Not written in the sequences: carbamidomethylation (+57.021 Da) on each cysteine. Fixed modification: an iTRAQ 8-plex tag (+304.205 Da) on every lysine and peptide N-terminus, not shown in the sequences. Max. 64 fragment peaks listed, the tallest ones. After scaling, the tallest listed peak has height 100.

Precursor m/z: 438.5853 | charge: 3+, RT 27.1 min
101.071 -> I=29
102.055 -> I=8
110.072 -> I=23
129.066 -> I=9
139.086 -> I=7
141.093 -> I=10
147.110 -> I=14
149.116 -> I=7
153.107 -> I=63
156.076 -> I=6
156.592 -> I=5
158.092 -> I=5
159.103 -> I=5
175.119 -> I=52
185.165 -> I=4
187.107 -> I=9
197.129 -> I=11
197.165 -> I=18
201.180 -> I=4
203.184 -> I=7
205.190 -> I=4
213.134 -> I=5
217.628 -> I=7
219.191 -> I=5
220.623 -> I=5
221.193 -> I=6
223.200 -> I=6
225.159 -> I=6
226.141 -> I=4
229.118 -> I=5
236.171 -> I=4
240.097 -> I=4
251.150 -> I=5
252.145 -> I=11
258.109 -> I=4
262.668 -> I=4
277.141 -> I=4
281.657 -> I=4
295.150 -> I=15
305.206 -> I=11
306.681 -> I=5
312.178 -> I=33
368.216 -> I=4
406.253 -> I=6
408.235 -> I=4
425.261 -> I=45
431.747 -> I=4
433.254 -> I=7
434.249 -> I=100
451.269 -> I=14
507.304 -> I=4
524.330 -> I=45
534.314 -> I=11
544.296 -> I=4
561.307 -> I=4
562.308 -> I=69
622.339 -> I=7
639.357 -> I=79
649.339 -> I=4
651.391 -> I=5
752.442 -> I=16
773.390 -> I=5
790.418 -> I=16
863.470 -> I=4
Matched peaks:
y5 639.357
b2 562.308
y1 175.119
y3 425.261
y4 524.330
y2 312.178
Q immonium 101.071
H immonium 110.072
y6 752.442
b4 790.418
y2-NH3 295.150
a2 534.314
E immonium 102.055
int. IH 251.150
int. ID 229.118
y1-NH3 158.092
b4-NH3 773.390
y3(2+) 213.134
y2(2+) 156.592
y7-H2O(2+) 431.747
y4(2+) 262.668
y4-NH3 507.304
y3-NH3 408.235
y7-NH3 863.470
Sequences that fit:
#1 EQIDVIHR - 99%
Theoretical neutral mass: 1312.7406 Da
Cleavages seen: 6 of 7
Measured neutral mass: 1312.734 Da

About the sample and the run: The sample analysed here came from Penaeus vannamei. Recorded for this sample: material: hepatopancreas; treatment: white spot syndrome virus infection; time: 12 h post infection. The protein sample was treated with trypsin for digestion. Acquisition was done on Q Exactive HF.